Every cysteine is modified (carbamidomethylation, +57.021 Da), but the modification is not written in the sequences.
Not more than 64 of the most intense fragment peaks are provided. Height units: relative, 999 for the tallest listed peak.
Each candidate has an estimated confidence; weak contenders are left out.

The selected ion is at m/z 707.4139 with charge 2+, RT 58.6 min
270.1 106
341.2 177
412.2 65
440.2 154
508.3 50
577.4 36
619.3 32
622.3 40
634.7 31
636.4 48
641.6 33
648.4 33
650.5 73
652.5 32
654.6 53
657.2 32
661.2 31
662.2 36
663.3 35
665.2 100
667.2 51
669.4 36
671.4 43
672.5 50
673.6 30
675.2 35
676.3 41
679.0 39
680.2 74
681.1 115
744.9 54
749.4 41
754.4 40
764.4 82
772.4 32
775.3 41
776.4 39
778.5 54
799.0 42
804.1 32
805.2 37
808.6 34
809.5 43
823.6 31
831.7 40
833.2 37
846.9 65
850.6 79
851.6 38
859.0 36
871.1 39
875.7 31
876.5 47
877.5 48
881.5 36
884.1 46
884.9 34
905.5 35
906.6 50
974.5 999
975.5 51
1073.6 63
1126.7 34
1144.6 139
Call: [Formyl]-IKAVPQLQGYLR
Match probability: 45%
Next best: IK[Formyl]AVPQLQGYLR 45%
Fragment ions, taking the likeliest candidate: 508.3 [y4]; 636.4 [y5]; 749.4 [y6]; 877.5 [y7]; 974.5 [y8]; 1073.6 [y9]; 1144.6 [y10]; 270.1 [b2]; 341.2 [b3]; 440.2 [b4]; 665.2 [b6]; 778.5 [b7]; 906.6 [b8]; 619.3 [y5-NH3]; 648.4 [b6-NH3]; 412.2 [a4]; 975.5 [y8 13C]

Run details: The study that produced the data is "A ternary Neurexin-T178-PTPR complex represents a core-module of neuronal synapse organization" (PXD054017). The study covers Mus musculus and Rattus norvegicus. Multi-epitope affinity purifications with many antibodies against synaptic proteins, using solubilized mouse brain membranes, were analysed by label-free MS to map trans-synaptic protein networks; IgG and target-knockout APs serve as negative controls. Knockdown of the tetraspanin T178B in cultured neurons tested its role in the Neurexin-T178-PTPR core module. Sample details: material: brain membrane fraction; treatment: affinity purification with anti-GBRG2; method: Orbitrap Elite, CID top10. Proteins were proteolysed with trypsin. The method of fragmentation was CID. The fragment scans are low resolution (about ±0.5 m/z).